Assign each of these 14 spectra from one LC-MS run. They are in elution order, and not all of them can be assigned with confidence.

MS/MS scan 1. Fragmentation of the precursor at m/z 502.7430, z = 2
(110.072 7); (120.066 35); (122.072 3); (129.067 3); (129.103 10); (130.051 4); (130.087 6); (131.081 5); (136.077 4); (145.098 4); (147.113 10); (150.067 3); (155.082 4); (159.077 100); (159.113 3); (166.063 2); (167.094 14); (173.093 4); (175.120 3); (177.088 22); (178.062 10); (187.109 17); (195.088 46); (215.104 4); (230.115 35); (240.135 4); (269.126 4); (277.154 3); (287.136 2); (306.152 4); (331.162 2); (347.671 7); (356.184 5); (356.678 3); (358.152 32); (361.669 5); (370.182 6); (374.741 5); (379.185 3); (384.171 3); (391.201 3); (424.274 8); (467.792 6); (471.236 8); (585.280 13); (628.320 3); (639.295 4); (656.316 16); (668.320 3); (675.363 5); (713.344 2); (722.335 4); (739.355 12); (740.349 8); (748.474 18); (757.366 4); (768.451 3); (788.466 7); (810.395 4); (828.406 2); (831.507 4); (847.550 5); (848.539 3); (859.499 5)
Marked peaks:
| m/z | ion |
|---|---|
| 110.072 | H immonium |
| 120.066 | y1 |
| 129.067 | AG internal |
| 136.077 | Y immonium |
| 145.098 | AT-CO internal |
| 155.082 | AT-H2O internal |
| 159.077 | y2-H2O |
| 167.094 | a2 |
| 173.093 | AT internal |
| 177.088 | y2 |
| 195.088 | b2 |
| 230.115 | y3-H2O |
| 269.126 | NAT-H2O internal |
| 277.154 | YL internal |
| 287.136 | NAT internal |
| 331.162 | y4-H2O |
| 358.152 | b3 |
| 370.182 | b7-H2O++ |
| 379.185 | b7++ |
| 391.201 | YLN internal |
| 471.236 | b4 |
| 585.280 | b5 |
| 628.320 | a6 |
| 639.295 | b6-NH3 |
| 656.316 | b6 |
| 739.355 | b7-H2O |
| 757.366 | b7 |
| 810.395 | y8 |
| 828.406 | b8 |
Candidate peptides:
1. GHYLNATAGT | secure
Calculated mass: 1003.4723 Da
Cleavages seen: 8 of 9
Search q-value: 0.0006
Observed mass: 1003.471 Da

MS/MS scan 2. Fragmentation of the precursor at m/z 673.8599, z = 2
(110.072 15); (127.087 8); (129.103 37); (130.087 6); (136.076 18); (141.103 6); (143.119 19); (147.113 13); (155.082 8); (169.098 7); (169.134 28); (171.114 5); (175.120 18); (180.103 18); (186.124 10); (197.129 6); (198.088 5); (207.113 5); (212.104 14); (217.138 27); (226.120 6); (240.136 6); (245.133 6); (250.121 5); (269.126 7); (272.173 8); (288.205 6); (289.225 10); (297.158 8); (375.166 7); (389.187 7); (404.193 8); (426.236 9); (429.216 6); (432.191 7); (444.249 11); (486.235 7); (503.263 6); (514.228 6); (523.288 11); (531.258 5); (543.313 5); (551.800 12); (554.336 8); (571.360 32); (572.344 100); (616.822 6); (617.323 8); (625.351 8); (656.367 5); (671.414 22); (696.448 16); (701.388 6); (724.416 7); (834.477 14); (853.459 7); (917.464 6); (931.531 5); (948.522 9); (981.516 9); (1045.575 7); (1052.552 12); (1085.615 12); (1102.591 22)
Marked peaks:
| m/z | ion |
|---|---|
| 129.103 | y1-H2O |
| 130.087 | y1-NH3 |
| 136.076 | Y immonium |
| 147.113 | y1 |
| 217.138 | a2 |
| 245.133 | b2 |
| 269.126 | GPN internal |
| 289.225 | y2 |
| 375.166 | PNY internal |
| 426.236 | PGEK(me) internal |
| 432.191 | GPNY internal |
| 523.288 | y9++ |
| 551.800 | y10++ |
| 554.336 | y5-H2O |
| 572.344 | y5 |
| 617.323 | y11++ |
| 671.414 | y6 |
| 834.477 | y7 |
| 948.522 | y8 |
| 1045.575 | y9 |
| 1102.591 | y10 |
Candidate peptides:
1. IMGPNYVPGEK(me)K | probable
2. IMGPNYVPGE(me)KK | outside chance
Calculated mass: 1345.7064 Da
Cleavages seen: 9 of 11
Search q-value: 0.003
Observed mass: 1345.705 Da

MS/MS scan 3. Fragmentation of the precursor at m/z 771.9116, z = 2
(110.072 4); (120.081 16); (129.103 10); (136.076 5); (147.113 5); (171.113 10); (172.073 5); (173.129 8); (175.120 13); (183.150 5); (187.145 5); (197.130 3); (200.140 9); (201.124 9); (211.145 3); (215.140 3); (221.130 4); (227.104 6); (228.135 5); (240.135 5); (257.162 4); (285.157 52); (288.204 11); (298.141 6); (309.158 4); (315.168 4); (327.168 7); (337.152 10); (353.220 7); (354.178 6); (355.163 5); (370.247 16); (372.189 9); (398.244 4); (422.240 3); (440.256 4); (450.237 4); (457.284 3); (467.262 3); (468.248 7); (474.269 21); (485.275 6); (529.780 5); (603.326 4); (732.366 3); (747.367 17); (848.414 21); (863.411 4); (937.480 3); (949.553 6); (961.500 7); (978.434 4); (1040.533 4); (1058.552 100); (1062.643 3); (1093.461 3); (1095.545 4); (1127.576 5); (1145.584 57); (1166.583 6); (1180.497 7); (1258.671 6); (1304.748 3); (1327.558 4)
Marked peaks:
| m/z | ion |
|---|---|
| 171.113 | b2 |
| 172.073 | GN internal |
| 173.129 | IS-CO internal |
| 175.120 | y1 |
| 183.150 | PL-CO internal |
| 187.145 | LT-CO internal |
| 197.130 | LT-H2O internal |
| 200.140 | NI-CO internal |
| 201.124 | IS internal |
| 211.145 | PL internal |
| 215.140 | LT internal |
| 228.135 | NI internal |
| 257.162 | a3 |
| 285.157 | b3 |
| 288.204 | y2 |
| 315.168 | NIS internal |
| 370.247 | a4 |
| 372.189 | GNIS internal |
| 398.244 | b4 |
| 467.262 | b5-H2O |
| 468.248 | b5-NH3 |
| 474.269 | y4 |
| 485.275 | b5 |
| 529.780 | y10++ |
| 747.367 | y7 |
| 848.414 | y8 |
| 961.500 | y9 |
| 1040.533 | y10-H2O |
| 1058.552 | y10 |
| 1127.576 | y11-H2O |
| 1145.584 | y11 |
| 1258.671 | y12 |
Candidate peptides:
1. LGNISPLTGTN(deam)GEIR | probable
Calculated mass: 1541.8049 Da
Cleavages seen: 10 of 14
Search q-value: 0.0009
Observed mass: 1541.809 Da

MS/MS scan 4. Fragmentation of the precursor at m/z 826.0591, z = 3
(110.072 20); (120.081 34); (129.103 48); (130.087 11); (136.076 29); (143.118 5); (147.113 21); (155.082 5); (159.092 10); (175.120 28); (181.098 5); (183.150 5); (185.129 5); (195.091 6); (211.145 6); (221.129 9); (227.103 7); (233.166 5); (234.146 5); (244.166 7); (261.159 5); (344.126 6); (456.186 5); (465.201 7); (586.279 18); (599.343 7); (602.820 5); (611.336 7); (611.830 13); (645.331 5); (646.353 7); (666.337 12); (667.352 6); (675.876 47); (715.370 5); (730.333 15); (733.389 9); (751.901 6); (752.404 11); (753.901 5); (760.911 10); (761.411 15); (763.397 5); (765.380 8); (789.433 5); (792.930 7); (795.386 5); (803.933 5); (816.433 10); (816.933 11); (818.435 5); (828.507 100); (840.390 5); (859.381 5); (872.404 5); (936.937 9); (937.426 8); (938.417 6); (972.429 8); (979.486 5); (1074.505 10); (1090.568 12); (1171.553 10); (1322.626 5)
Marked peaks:
| m/z | ion |
|---|---|
| 110.072 | H immonium |
| 120.081 | F immonium |
| 136.076 | Y immonium |
| 175.120 | y1 |
| 646.353 | b5 |
| 666.337 | y6-CH4SO |
| 715.370 | b6-H2O |
| 730.333 | y6 |
| 733.389 | b6 |
| 859.381 | y7 |
| 872.404 | y15++ |
| 1090.568 | b9 |
| 1322.626 | y12-CH4SO |
Candidate peptides:
1. KFELQSPPYPMDALEPHM(ox)SSR | favoured
Observed mass: 2475.155 Da

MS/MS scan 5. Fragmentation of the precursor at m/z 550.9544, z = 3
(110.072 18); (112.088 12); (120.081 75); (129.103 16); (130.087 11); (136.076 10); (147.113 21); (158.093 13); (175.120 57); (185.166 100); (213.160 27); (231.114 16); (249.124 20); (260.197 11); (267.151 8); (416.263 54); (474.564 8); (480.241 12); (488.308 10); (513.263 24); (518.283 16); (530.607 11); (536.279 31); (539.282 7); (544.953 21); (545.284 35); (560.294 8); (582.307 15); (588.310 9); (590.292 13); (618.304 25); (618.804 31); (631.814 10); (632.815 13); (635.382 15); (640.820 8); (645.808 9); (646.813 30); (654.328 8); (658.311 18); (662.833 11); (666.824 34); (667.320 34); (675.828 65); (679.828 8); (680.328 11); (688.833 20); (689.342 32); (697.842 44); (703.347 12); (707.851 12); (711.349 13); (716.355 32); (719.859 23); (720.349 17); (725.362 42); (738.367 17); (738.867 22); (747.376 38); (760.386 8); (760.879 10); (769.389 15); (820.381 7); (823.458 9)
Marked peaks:
| m/z | ion |
|---|---|
| 112.088 | R-NH3 immonium |
| 158.093 | y1-NH3 |
| 175.120 | y1 |
| 185.166 | a2 |
| 213.160 | b2 |
| 416.263 | y4 |
| 480.241 | y14+++ |
| 513.263 | y15+++ |
| 544.953 | p-H2O+++ |
| 545.284 | p-NH3+++ |
| 662.833 | y13++ |
| 719.859 | y14++ |
| 760.386 | y15-H2O++ |
| 760.879 | y15-NH3++ |
| 769.389 | y15++ |
Candidate peptides:
1. IVNTGTVLQVGDGIAR and a calcium ion in place of two protons (+37.947 Da), position not fixed by the fragments | outside chance
Observed mass: 1649.841 Da

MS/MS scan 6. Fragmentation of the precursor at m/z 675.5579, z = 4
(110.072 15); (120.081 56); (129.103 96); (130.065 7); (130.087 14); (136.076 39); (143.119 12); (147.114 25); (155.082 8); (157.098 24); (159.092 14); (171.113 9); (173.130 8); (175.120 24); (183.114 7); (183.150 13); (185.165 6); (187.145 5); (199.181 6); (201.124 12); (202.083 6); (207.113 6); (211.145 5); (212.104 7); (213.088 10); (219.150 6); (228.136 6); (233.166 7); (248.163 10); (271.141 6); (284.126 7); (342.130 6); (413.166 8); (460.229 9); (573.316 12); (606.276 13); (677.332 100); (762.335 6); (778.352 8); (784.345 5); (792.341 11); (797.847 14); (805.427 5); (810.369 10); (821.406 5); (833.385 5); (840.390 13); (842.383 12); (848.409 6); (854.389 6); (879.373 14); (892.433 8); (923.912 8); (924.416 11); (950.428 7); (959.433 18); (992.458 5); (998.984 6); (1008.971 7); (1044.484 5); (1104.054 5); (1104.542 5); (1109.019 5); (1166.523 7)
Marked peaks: -
Candidate peptides: not identified
Observed mass: 2698.202 Da

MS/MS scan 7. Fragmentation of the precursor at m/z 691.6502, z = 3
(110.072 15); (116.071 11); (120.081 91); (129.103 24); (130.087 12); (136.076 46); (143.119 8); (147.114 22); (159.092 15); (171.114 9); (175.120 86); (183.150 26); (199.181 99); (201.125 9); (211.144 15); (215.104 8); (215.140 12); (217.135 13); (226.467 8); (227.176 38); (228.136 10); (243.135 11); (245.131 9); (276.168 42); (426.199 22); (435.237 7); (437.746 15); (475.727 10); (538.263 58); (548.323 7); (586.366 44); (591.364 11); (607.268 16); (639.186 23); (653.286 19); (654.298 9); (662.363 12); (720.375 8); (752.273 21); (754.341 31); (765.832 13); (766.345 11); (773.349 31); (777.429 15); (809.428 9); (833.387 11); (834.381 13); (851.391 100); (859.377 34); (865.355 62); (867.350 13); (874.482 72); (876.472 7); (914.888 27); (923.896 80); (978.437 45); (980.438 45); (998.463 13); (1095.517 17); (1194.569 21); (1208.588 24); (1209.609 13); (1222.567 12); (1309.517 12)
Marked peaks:
| m/z | ion |
|---|---|
| 120.081 | F immonium |
| 175.120 | y1 |
| 183.150 | LP-CO internal |
| 199.181 | a2 |
| 211.144 | LP internal |
| 215.140 | LE-CO internal |
| 217.135 | PF-CO internal |
| 227.176 | b2 |
| 243.135 | LE internal |
| 245.131 | PF internal |
| 426.199 | y7++ |
| 538.263 | y4 |
| 653.286 | y5 |
| 754.341 | y6 |
| 773.349 | y13++ |
| 833.387 | y7-H2O |
| 851.391 | y7 |
| 859.377 | y15++ |
| 865.355 | b8 |
| 914.888 | y16-H2O++ |
| 923.896 | y16++ |
| 978.437 | b9 |
| 980.438 | y17++ |
| 998.463 | y8 |
| 1095.517 | y9 |
| 1194.569 | a11 |
| 1208.588 | y10 |
| 1222.567 | b11 |
Candidate peptides:
1. ILEGDAEDLPFPTDTFDR + a sodium ion in place of a proton (+21.982 Da) (site open) | probable
Observed mass: 2071.929 Da

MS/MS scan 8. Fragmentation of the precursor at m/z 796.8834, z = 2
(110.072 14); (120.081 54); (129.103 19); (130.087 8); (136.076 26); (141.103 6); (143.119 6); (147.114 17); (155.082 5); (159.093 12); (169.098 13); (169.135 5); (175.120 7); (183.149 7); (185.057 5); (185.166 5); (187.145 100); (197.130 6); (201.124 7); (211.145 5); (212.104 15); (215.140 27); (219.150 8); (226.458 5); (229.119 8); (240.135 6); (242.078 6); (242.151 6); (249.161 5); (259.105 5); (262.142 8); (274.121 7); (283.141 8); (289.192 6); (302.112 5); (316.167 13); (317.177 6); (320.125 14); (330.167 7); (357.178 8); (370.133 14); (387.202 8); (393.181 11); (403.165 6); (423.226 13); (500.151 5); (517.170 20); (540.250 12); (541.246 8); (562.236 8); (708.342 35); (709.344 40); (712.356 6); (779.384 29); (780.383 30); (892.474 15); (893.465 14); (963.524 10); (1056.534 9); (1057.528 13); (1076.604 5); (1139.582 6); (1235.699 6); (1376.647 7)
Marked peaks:
| m/z | ion |
|---|---|
| 120.081 | F immonium |
| 129.103 | y1-H2O |
| 130.087 | y1-NH3 |
| 147.114 | y1 |
| 185.057 | b2 |
| 242.078 | b3 |
| 357.178 | INE internal |
| 370.133 | b4 |
| 423.226 | y3 |
| 500.151 | b5-NH3 |
| 517.170 | b5 |
| 779.384 | y6 |
| 892.474 | y7 |
| 963.524 | y8 |
| 1076.604 | y9 |
Candidate peptides:
1. SN(-nh3)GQM(ox)LAINEIFEK | uncertain
2. SNGQ(-nh3)M(ox)LAINEIFEK | outside chance
Observed mass: 1591.752 Da

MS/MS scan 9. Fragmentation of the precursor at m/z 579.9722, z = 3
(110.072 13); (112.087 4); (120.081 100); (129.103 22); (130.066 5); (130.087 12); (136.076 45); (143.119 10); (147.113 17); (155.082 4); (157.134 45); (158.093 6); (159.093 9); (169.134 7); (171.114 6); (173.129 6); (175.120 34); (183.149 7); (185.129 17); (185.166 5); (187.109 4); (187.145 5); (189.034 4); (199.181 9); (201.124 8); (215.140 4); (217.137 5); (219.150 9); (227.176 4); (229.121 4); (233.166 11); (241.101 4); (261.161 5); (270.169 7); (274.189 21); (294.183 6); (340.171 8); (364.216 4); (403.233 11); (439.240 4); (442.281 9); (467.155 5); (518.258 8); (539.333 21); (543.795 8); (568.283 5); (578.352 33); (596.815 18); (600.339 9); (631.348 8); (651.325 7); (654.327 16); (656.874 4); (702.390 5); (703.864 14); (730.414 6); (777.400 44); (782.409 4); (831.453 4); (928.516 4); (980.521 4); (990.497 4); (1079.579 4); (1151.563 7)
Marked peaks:
| m/z | ion |
|---|---|
| 112.087 | R-NH3 immonium |
| 120.081 | F immonium |
| 157.134 | a2 |
| 158.093 | y1-NH3 |
| 173.129 | TV-CO internal |
| 175.120 | y1 |
| 185.129 | b2 |
| 201.124 | TV internal |
| 229.121 | DL internal |
| 233.166 | IF-CO internal |
| 261.161 | IF internal |
| 274.189 | y2 |
| 403.233 | y3 |
| 518.258 | y4 |
| 596.815 | y10++ |
| 631.348 | y5 |
| 654.327 | y11++ |
| 703.864 | y12++ |
| 730.414 | y6 |
| 777.400 | y13++ |
| 928.516 | y8 |
| 990.497 | b9-H2O |
Candidate peptides:
1. AIFVDLEPTVIDEVR plus a sodium ion in place of a proton (+21.982 Da), site not determined | uncertain
2. ALFVDLEPTVIDEVR with a sodium ion in place of a proton (+21.982 Da); the site is not settled | uncertain
Observed mass: 1736.895 Da

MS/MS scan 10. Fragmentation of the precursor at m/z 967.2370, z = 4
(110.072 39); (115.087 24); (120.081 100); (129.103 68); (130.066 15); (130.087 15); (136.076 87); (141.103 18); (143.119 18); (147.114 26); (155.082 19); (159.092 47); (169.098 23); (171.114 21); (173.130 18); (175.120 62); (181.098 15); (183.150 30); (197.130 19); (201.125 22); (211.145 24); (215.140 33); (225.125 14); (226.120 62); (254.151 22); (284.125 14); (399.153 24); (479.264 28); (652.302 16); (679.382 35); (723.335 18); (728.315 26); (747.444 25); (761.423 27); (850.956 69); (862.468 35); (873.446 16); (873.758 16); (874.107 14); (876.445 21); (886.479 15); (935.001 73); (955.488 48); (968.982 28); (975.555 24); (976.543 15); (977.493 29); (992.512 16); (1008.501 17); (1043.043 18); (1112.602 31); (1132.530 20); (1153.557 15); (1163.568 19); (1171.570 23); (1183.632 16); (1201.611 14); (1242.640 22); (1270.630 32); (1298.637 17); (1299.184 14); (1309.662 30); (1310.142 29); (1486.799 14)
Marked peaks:
| m/z | ion |
|---|---|
| 110.072 | H immonium |
| 120.081 | F immonium |
| 136.076 | Y immonium |
| 141.103 | PA-CO internal |
| 143.119 | AV-CO internal |
| 169.098 | PA internal |
| 171.114 | AV internal |
| 173.130 | SI-CO internal |
| 175.120 | y1 |
| 197.130 | VP internal |
| 201.125 | SI internal |
| 215.140 | IT internal |
| 284.125 | PAD internal |
| 399.153 | PADD internal |
| 479.264 | y9-H2O++ |
| 747.444 | y7 |
| 850.956 | y16++ |
| 862.468 | y8 |
| 886.479 | y17++ |
| 935.001 | y18++ |
| 975.555 | y9 |
| 992.512 | y19++ |
| 1008.501 | b10 |
| 1043.043 | y20++ |
| 1112.602 | y10 |
| 1153.557 | b11-H2O |
| 1171.570 | b11 |
| 1183.632 | y11 |
| 1242.640 | a12 |
| 1270.630 | b12 |
| 1298.637 | y25++ |
Candidate peptides:
1. EGSITSIQAVYVPADDLTDPAPATTFAHLDATTVLSR with a sodium ion in place of a proton (+21.982 Da) (unlocalised) | uncertain
Observed mass: 3864.919 Da

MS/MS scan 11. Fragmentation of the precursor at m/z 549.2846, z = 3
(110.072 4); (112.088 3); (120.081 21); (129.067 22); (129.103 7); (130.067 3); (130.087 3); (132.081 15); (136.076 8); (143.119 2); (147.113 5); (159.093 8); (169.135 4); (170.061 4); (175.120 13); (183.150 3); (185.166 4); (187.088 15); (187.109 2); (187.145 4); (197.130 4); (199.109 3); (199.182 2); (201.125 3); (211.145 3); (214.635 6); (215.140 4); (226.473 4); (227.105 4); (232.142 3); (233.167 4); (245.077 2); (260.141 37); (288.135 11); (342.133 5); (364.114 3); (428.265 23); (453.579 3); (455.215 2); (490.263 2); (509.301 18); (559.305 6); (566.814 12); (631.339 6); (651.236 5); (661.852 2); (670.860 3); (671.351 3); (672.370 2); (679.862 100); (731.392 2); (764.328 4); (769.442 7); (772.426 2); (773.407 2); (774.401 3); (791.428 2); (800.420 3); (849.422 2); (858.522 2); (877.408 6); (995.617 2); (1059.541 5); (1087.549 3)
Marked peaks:
| m/z | ion |
|---|---|
| 112.088 | R-NH3 immonium |
| 159.093 | W immonium |
| 169.135 | PV-CO internal |
| 175.120 | y1 |
| 183.150 | LP-CO internal |
| 197.130 | PV internal |
| 199.109 | PE-CO internal |
| 211.145 | LP internal |
| 214.635 | y4++ |
| 227.105 | PE internal |
| 232.142 | y2 |
| 260.141 | a2 |
| 288.135 | b2 |
| 364.114 | PED(na) internal |
| 428.265 | y4 |
| 453.579 | y12+++ |
| 559.305 | y5 |
| 566.814 | y10++ |
| 631.339 | y11++ |
| 651.236 | b5 |
| 670.860 | y12-H2O++ |
| 671.351 | y12-NH3++ |
| 679.862 | y12++ |
| 764.328 | b6 |
| 769.442 | y7 |
| 877.408 | b7 |
| 995.617 | y9 |
| 1087.549 | b9 |
Candidate peptides:
1. TWPEDILPLMPVGR with a sodium ion in place of a proton (+21.982 Da); the site is not settled | probable
Observed mass: 1644.832 Da

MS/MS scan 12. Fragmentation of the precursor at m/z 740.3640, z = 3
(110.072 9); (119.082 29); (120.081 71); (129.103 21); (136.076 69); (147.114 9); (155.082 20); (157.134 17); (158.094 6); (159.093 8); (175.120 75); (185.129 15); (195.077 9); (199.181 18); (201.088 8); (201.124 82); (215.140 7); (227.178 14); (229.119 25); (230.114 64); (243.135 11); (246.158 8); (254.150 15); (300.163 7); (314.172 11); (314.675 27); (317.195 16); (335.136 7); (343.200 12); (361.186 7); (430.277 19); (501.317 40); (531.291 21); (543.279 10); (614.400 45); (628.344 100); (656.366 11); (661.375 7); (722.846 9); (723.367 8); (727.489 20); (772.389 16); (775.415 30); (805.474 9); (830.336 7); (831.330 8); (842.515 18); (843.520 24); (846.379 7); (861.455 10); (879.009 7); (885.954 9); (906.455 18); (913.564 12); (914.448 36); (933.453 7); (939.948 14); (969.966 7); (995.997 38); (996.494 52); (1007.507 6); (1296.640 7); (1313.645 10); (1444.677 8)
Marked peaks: -
Candidate peptides: no peptide assigned
Observed mass: 2218.070 Da

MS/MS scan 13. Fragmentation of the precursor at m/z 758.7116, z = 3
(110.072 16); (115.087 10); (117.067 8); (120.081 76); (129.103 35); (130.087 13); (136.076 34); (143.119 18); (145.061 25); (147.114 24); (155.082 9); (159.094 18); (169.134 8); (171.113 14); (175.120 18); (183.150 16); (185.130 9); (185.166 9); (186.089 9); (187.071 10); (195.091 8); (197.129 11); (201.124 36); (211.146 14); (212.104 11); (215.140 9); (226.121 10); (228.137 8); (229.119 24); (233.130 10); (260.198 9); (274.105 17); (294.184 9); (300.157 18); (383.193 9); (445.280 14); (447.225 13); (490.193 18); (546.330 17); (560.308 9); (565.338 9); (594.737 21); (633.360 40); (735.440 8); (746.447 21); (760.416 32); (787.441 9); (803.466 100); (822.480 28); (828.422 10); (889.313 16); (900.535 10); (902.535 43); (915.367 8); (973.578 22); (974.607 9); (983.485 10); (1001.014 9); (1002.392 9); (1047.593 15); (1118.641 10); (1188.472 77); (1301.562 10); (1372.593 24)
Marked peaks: -
Candidate peptides: none found
Observed mass: 2273.113 Da

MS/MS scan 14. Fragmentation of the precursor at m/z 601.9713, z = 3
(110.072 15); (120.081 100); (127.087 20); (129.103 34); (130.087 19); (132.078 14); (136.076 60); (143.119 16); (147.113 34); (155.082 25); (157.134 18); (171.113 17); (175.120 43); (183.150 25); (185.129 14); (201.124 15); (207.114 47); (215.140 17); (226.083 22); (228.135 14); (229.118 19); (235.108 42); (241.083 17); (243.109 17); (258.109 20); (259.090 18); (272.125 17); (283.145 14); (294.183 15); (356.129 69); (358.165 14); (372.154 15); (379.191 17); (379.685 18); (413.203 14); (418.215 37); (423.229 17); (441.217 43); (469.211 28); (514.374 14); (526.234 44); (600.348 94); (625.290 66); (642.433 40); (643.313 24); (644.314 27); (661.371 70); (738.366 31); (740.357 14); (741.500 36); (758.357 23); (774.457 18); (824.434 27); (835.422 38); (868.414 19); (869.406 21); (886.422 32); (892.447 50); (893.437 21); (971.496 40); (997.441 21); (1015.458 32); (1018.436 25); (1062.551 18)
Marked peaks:
| m/z | ion |
|---|---|
| 120.081 | F immonium |
| 129.103 | y1-H2O |
| 130.087 | y1-NH3 |
| 147.113 | y1 |
| 228.135 | GLG internal |
| 272.125 | b3 |
| 358.165 | VEE internal |
| 413.203 | PLSD internal |
| 418.215 | y7++ |
| 423.229 | y3 |
| 625.290 | y5 |
| 738.366 | y6 |
| 835.422 | y7 |
| 892.447 | y8 |
| 1062.551 | y10 |
Candidate peptides:
1. N(deam)GVEEVLGLGPLSDFEK | probable
Calculated mass: 1802.8938 Da
Cleavages seen: 8 of 16
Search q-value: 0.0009
Observed mass: 1802.892 Da

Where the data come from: Peptides were produced with trypsin as the protease. Peptides were fragmented with HCD.